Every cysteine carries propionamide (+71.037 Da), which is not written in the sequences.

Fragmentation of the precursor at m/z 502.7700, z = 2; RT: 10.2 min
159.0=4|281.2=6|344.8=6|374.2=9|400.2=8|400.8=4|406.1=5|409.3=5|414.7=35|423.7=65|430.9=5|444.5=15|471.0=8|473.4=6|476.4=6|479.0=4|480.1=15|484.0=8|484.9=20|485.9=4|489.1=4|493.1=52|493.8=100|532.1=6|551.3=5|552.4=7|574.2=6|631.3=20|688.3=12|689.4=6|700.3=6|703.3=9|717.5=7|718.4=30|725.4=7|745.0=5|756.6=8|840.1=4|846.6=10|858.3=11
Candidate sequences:
- SAQSGTAAALK (prob. 99%)
Formula: C41H73N13O16
Calculated mass: 1003.5298 Da
Intensity explained: 56%
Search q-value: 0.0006
From protein: FAD-dependent oxidoreductase (Defa_00580, A0ABQ0E4D7)
Protein positions: 393-403
Measured neutral mass: 1003.525 Da
Order taken from the database: S1-A2, A7-L10
Assigned peaks: 159.0 (b2) | 374.2 (b4) | 414.7 (y9-H2O 2+) | 423.7 (y9 2+) | 473.4 (y5) | 493.8 (precursor-H2O 2+) | 532.1 (b6) | 574.2 (y6) | 631.3 (y7) | 700.3 (y8-H2O) | 718.4 (y8) | 846.6 (y9) | 858.3 (b10)

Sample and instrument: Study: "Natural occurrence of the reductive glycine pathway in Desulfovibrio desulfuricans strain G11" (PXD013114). The sample was taken from Desulfovibrio falkowii. Tests whether Desulfovibrio desulfuricans strain G11 fixes CO2 through the reductive glycine pathway. Label-free proteomes of cells grown autotrophically (H2/CO2/sulphate) were compared with cells grown heterotrophically with added acetate (acetate/H2/CO2/sulphate), in biological replicates; only two heterotrophic runs are in this set. The sample: strain: G11 (DSM 7057); material: cells; medium: heterotrophic (acetate/H2/CO2/sulphate); time: late exponential phase. Digest: trypsin. Acquisition details: instrument LTQ Orbitrap, fragmentation CID. Fragment m/z values are accurate only to about 0.5.